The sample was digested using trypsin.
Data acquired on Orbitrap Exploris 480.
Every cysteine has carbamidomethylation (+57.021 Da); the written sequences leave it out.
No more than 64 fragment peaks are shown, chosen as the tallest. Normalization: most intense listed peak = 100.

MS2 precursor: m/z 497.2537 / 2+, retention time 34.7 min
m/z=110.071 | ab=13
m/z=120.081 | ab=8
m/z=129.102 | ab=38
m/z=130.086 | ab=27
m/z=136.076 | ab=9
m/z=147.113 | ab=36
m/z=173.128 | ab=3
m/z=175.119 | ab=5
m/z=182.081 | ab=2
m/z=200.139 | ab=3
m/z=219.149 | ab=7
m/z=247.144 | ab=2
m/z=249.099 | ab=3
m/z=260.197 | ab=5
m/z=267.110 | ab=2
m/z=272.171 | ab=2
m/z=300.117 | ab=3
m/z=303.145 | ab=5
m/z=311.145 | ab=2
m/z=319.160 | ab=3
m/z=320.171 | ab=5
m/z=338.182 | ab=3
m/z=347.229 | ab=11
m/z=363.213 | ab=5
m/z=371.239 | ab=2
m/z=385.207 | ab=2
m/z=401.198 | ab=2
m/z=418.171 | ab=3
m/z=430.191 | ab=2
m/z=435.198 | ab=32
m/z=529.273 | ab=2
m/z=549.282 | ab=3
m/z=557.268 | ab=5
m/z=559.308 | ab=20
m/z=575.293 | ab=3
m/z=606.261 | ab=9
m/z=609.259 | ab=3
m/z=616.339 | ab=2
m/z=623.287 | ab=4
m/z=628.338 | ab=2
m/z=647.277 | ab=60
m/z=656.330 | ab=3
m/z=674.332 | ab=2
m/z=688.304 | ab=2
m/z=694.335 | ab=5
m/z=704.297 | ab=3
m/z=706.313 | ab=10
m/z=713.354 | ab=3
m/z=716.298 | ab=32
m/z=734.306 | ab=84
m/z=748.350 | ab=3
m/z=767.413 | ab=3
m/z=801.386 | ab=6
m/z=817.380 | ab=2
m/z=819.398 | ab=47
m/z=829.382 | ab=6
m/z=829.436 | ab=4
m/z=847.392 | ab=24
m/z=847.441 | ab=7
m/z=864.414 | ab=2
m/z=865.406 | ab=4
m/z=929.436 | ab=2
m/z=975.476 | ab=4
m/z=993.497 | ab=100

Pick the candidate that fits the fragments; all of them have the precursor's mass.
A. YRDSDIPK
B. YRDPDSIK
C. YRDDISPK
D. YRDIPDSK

B, peptide YRDPDSIK. b and y ions matched in the spectrum: 6 for A, 10 for B, 6 for C and 6 for D.

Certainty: 98%
Peak assignments: y1 at 147.113, y2 at 260.197, y3 at 347.229, y5 at 559.308, y6 at 674.332, b2 at 320.171, b3 at 435.198, b5 at 647.277, b6 at 734.306, b7 at 847.392, y1-H2O at 129.102, y1-NH3 at 130.086, y6-H2O at 656.330, b2-NH3 at 303.145, b3-NH3 at 418.171, b6-H2O at 716.298, b7-H2O at 829.382, a6 at 706.313, a7 at 819.398, p at 993.497, internal PDS at 300.117, imm(Y) at 136.076